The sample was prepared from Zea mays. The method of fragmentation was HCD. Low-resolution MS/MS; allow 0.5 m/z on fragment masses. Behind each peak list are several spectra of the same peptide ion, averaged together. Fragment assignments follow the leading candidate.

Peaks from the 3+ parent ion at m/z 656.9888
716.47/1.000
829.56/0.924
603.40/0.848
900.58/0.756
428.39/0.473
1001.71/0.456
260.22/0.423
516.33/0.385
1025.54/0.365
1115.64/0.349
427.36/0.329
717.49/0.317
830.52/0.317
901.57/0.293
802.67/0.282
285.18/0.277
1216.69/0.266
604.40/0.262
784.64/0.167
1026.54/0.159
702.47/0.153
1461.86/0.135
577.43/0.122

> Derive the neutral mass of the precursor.
Take the m/z, subtract 1.00728, multiply what remains by 3, and you get 1967.945 Da.

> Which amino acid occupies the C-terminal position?
Lysine, symbol K.

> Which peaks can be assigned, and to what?
516.33 [y4], 577.43 [b6-H2O], 603.40 [y5], 604.40 [y5 M+1], 716.47 [y6], 717.49 [y6 M+1], 802.67 [y16²⁺], 829.56 [y7], 830.52 [y7 M+1], 900.58 [y8], 901.57 [y8 M+1], 1001.71 [y9], 1115.64 [y10], 1216.69 [y11], 1461.86 [y14]

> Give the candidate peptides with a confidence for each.
AFM[Oxidation]AASGTTNTAIISHMTK
ID confidence: 99%

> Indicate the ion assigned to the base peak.
The peak at m/z 716.47 is y6: the last 6 residues (ISHMTK), charge 1+.

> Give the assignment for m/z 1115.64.
Ion: y10. m/z: 1115.64. Corresponds to the last 10 residues (NTAIISHMTK), charge 1+.

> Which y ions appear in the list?
y4, y5, y6, y7, y8, y9, y10, y11, y14 and y16.